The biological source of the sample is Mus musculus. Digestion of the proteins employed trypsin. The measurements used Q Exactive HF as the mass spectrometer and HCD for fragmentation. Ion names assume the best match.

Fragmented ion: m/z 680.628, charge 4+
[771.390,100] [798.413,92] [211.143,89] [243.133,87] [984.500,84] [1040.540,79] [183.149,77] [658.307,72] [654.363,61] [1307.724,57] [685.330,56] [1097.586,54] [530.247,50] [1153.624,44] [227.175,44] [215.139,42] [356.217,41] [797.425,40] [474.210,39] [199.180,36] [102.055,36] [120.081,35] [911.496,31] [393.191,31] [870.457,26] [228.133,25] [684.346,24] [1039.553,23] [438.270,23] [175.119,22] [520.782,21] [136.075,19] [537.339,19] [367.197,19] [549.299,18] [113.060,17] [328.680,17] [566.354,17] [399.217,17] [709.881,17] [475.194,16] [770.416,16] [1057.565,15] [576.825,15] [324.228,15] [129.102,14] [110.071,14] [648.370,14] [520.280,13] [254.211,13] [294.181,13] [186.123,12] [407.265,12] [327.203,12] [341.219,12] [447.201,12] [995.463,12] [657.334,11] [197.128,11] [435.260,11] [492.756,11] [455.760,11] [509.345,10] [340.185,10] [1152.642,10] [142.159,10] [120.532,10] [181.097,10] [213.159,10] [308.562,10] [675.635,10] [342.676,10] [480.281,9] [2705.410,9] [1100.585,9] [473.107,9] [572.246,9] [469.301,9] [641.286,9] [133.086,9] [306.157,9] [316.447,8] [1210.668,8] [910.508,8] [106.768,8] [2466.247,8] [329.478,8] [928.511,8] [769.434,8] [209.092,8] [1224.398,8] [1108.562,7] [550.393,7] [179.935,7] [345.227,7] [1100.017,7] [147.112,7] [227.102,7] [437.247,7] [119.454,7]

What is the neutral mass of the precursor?
It is 2718.483 Da, since (m/z − 1.00728) × 4 gives that value.

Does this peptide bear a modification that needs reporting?
None to report.

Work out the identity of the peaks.
175.119 = y_1, 306.157 = y_2, 393.191 = y_3, 530.247 = y_4, 658.307 = y_5, 771.390 = y_6, 870.457 = y_7, 984.500 = y_8, 492.756 = y_8++, 1097.586 = y_9, 549.299 = y_9++, 1210.668 = y_10, 1307.724 = y_11, 654.363 = y_11++, 928.511 = b_8, 1057.565 = b_9, 641.286 = y_5-NH3, 709.881 = y_12-H2O++, 209.092 = b_2-NH3, 474.210 = b_4-H2O, 475.194 = b_4-NH3, 572.246 = b_5-NH3, 684.346 = b_6-H2O, 685.330 = b_6-NH3, 342.676 = b_6-H2O++, 797.425 = b_7-H2O, 798.413 = b_7-NH3, 399.217 = b_7-H2O++, 910.508 = b_8-H2O, 911.496 = b_8-NH3, 455.760 = b_8-H2O++, 1039.553 = b_9-H2O, 1040.540 = b_9-NH3, 520.280 = b_9-H2O++, 1152.642 = b_10-H2O, 1153.624 = b_10-NH3, 576.825 = b_10-H2O++, 183.149 = int(PL-CO), 199.180 = int(LI-CO), 211.143 = int(PL), 213.159 = int(VI), 215.139 = int(LE-CO), 227.102 = int(PE), 227.175 = int(LI), 228.133 = int(LN), 243.133 = int(LE), 324.228 = int(PLI), 327.203 = int(LNV), 340.185 = int(LEP), 341.219 = int(LLN), 356.217 = int(ILE), 438.270 = int(PLLN), 469.301 = int(LILE), 537.339 = int(PLLNV), 566.354 = int(PLILE), 102.055 = Imm-E, 110.071 = Imm-H

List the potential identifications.
QPEHPLILELLEPLLNVIQHSMR
Assignment confidence: 99%
Lower-ranked matches: nothing close

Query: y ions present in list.
y1, y2, y3, y4, y5, y6, y7, y8, y9, y10 and y11.